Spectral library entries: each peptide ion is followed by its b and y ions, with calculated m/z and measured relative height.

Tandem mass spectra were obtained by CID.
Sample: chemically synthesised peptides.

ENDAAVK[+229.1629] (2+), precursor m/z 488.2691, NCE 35
244.093 20 b2+
359.120 30 b3+
366.726 10 y5++
376.276 999 y1+
423.748 10 y6++
430.157 90 b4+
475.344 609 y2+
501.194 140 b5+
546.381 210 y3+
600.262 200 b6+
617.418 50 y4+
732.445 40 y5+

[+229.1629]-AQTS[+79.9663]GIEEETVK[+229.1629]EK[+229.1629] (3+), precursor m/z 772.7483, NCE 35
301.207 20 b1+
376.276 140 y1+
429.266 20 b2+
431.792 30 y3++
481.326 20 y4++
505.318 30 y2+
530.314 30 b3+
531.850 90 y5++
596.371 50 y6++
660.892 70 y7++
725.414 999 y8++
754.333 180 b5+
810.466 220 y10++
862.576 40 y3+
867.417 20 b6+
893.966 10 y11++
906.463 20 b12++
944.489 10 y12++
961.645 20 y4+
970.985 30 b13++
996.460 30 b7+
1008.519 20 y13++
1125.503 10 b8+
1254.545 20 b9+

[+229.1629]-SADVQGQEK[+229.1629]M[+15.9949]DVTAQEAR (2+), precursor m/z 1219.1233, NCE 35
375.199 50 y3+
388.239 50 b2+
503.266 400 b3+
574.294 120 y5+
602.335 70 b4+
675.342 30 y6+
697.369 20 y10++
701.391 20 b9++
730.393 100 b5+
774.410 999 y7+
787.415 90 b6+
825.920 40 y12++
832.422 30 b11++
854.430 20 y13++
889.437 180 y8+
915.473 180 b7+
918.460 70 y14++
932.480 40 b13++
967.998 869 b14++
1025.507 70 y16++
1032.028 100 b15++
1036.473 60 y9+
1044.516 220 b8+
1061.026 50 y17++
1096.549 100 b16++
1132.068 150 b17++
1393.731 130 y10+
1401.774 100 b9+
1522.773 60 y11+
1548.809 80 b10+
1650.832 20 y12+
1663.836 519 b11+
1707.853 50 y13+
1762.905 40 b12+
1863.952 20 b13+
1934.989 190 b14+

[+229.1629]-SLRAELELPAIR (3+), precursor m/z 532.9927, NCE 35
175.119 90 y1+
228.650 30 y4++
288.203 10 y2+
293.697 100 b3++
317.202 20 b1+
329.216 30 b4++
359.240 20 y3+
393.737 310 b5++
430.286 30 b2+
450.279 60 b6++
456.293 270 y4+
506.295 30 y9++
514.801 340 b7++
569.377 250 y5+
571.343 340 b8++
584.346 10 y10++
619.869 170 b9++
640.888 60 y11++
655.388 999 b10++
657.424 20 b4+
698.420 240 y6+
711.930 350 b11++
811.504 130 y7+
940.546 10 y8+
1011.583 70 y9+
1028.594 20 b7+
1141.678 30 b8+
1309.768 20 b10+

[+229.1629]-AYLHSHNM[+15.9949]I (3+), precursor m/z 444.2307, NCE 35
279.137 20 y2+
357.710 91 b4++
377.669 40 y6++
393.180 50 y3+
401.226 999 b5++
464.271 30 b2+
469.756 91 b6++
526.777 373 b7++
577.355 192 b3+
600.295 525 b8++
617.271 61 y5+
714.414 20 b4+
754.330 10 y6+
801.446 10 b5+

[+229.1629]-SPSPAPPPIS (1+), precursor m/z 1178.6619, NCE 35
413.239 90 y4+
501.287 120 b3+
510.292 519 y5+
598.340 20 b4+
669.377 999 b5+
678.382 60 y7+
765.414 10 y8+
766.430 120 b6+
862.467 360 y9+
863.482 70 b7+
960.535 20 b8+
1073.619 529 b9+

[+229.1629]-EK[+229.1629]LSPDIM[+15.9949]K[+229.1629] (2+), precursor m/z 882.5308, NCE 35
359.213 40 b1+
376.276 80 y1+
458.797 80 b4++
523.311 20 y2+
564.837 50 b6++
621.379 20 b7++
636.395 559 y3+
694.897 20 b8++
703.428 250 y8++
716.471 130 b2+
829.555 220 b3+
848.475 190 y5+
916.587 180 b4+
935.507 140 y6+
1048.591 50 y7+
1128.667 999 b6+
1241.751 90 b7+
1388.786 80 b8+
1405.849 40 y8+

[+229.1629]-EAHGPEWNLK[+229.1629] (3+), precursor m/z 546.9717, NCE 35
284.158 150 b3++
312.669 110 b4++
359.213 90 b1+
361.195 80 b5++
376.276 759 y1+
395.245 10 y4++
425.716 999 b6++
430.250 120 b2+
489.360 569 y2+
508.292 270 y6++
518.756 290 b7++
536.803 160 y7++
567.309 899 b3+
575.778 559 b8++
603.403 649 y3+
605.333 50 y8++
624.330 370 b4+
632.320 569 b9++
640.851 50 y9++
789.482 390 y4+
850.426 60 b6+
918.525 50 y5+
1015.577 10 y6+
1072.599 10 y7+

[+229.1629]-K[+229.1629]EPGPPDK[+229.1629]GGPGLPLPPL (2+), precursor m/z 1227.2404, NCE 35
587.428 70 b1+
716.471 140 b2+
797.482 20 b9++
803.503 20 y8+
825.993 40 b10++
860.524 10 y9+
870.545 40 b4+
874.519 20 b11++
903.030 80 b12++
917.545 10 y10+
959.572 320 b13++
1008.098 100 b14++
1064.651 999 b6+
1113.167 20 b16++
1161.693 40 b17++
1179.677 220 b7+
1274.803 80 y11+
1536.935 20 b8+
1583.936 20 y14+
1593.957 10 b9+
1650.978 40 b10+
1738.010 60 y16+
1918.136 60 b13+

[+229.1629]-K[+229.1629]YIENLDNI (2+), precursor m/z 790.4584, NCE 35
361.172 10 y3+
496.813 80 b4++
553.834 160 b5++
587.428 30 b1+
588.299 10 y5+
610.376 130 b6++
667.890 999 b7++
717.341 40 y6+
724.911 779 b8++
750.491 20 b2+
863.576 30 b3+
992.618 40 b4+
993.489 20 y8+
1106.661 20 b5+
1219.745 20 b6+
1334.772 20 b7+